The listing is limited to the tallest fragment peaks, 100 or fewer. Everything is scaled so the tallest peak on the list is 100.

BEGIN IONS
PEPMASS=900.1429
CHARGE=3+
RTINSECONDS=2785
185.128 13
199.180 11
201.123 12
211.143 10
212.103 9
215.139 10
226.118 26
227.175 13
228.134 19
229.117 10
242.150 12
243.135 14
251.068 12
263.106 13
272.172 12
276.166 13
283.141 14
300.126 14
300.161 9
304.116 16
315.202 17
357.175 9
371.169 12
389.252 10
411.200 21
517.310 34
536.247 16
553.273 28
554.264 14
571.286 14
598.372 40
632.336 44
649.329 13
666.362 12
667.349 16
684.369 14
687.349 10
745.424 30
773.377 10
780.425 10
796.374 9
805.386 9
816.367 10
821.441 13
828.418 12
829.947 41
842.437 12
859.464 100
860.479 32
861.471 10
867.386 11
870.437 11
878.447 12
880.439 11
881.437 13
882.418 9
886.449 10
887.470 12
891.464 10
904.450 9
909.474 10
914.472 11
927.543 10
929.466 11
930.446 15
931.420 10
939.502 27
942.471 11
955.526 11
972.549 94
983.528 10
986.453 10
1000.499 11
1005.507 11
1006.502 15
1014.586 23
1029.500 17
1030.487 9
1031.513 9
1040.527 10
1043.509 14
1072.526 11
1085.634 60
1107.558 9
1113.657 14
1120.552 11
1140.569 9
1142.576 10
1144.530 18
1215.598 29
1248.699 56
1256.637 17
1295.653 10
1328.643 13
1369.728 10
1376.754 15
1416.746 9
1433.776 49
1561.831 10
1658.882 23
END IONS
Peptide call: GNQATVLLENPQGQYLLNLDQLTR
Match confidence: near certain
Modified residues: none
Precursor mass error: -0.6 ppm
Intensity explained: 58%
Bonds covered: 17 of 23
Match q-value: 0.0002
Matched peaks:
y2: 276.166
y3: 389.252
y4: 517.310
y5: 632.336
y6: 745.424
y7: 859.464
y8: 972.549
y9: 1085.634
y10: 1248.699
y11: 1376.754
y12: 1433.776
y13: 1561.831
y14: 1658.882
y14^2+: 829.947
b3: 300.126
b4: 371.169
b6: 571.286
b7: 684.369
b10: 1040.527
y7-NH3: 842.437
y8-NH3: 955.526
y12-NH3: 1416.746
y14-NH3^2+: 821.441
y15-NH3^2+: 878.447
b6-H2O: 553.273
b6-NH3: 554.264
b7-H2O: 666.362
b7-NH3: 667.349
b8-NH3: 780.425
b9-NH3: 909.474
b11-NH3: 1120.552
LL-CO internal: 199.180
TV internal: 201.123
NP internal: 212.103
LT internal: 215.139
PQ internal: 226.118
LL internal: 227.175
LN internal: 228.134
LD internal: 229.117
QL internal: 242.150
LE internal: 243.135
PQG internal: 283.141
LEN internal: 357.175
PQGQ internal: 411.200
PQGQYL internal: 687.349

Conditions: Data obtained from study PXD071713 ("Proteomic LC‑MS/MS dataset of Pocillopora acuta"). The sample material stems from Pocillopora acuta. Sample conditions: material: whole larvae (pool of 10); time: planula larva. Digestion: trypsin. The instrument was Q Exactive HF, and the fragmentation method was HCD.